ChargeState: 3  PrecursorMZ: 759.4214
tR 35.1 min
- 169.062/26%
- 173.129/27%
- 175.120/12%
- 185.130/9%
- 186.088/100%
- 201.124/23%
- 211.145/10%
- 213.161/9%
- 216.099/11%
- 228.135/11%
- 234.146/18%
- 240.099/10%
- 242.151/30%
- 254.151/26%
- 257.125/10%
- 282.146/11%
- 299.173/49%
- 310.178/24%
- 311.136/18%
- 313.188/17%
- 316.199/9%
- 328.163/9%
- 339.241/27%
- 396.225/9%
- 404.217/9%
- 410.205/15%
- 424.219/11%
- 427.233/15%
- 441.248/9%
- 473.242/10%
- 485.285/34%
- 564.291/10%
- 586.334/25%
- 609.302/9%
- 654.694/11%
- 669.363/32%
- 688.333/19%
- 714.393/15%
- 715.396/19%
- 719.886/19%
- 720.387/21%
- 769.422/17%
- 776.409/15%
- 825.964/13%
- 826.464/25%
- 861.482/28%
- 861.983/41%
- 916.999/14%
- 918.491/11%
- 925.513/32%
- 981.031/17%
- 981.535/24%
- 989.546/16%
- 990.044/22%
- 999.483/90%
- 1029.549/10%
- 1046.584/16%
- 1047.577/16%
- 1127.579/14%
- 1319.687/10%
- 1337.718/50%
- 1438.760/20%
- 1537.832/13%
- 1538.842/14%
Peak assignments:
310.178	y2
473.242	y3
688.333	y5
999.483	y8
1127.579	y9
564.291	y9^2
1337.718	y11
669.363	y11^2
1438.760	y12
719.886	y12^2
1537.832	y13
769.422	y13^2
825.964	y14^2
861.482	y15^2
925.513	y16^2
989.546	y17^2
186.088	b2
299.173	b3
427.233	b4
916.999	y16-NH3^2
981.031	y17-NH3^2
169.062	b2-NH3
282.146	b3-NH3
410.205	b4-NH3
609.302	b6-NH3
173.129	internal VT-CO
185.130	internal AI
201.124	internal VT
211.145	internal PL
213.161	internal IV
216.099	internal NT
228.135	internal NL
242.151	internal LQ
257.125	internal QQ
313.188	internal QAI
328.163	internal QQA
339.241	internal PLK
441.248	internal LQQA
720.387	y12^2 13C
826.464	y14^2 13C
861.983	y15^2 13C
981.535	y17-NH3^2 13C
990.044	y17^2 13C
1538.842	y13 13C
First choice: ANLQQAIVTPLKPVDNTYYK
Match probability: 0.99
Lower-ranked matches: none found
Formula: C104H166N26O31
Calculated mass: 2275.2212 Da
Share of listed intensity explained: 77%
Residues whose order the peaks leave open: A1-N2, P10-L11, P13-D15, N16-T17, Y19-K20

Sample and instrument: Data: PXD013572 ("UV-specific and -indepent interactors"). The sample originates from Homo sapiens. Recorded for this sample: strain: U2OS Flp-In/T-REx; material: cells, chromatin-enriched fraction; treatment: UV-C irradiation; dose: 20 J/m2; time: 1 h after UV; medium: DMEM with 10% fetal bovine serum. Digestion of the proteins employed trypsin. Instrument and fragmentation method: Q Exactive, HCD.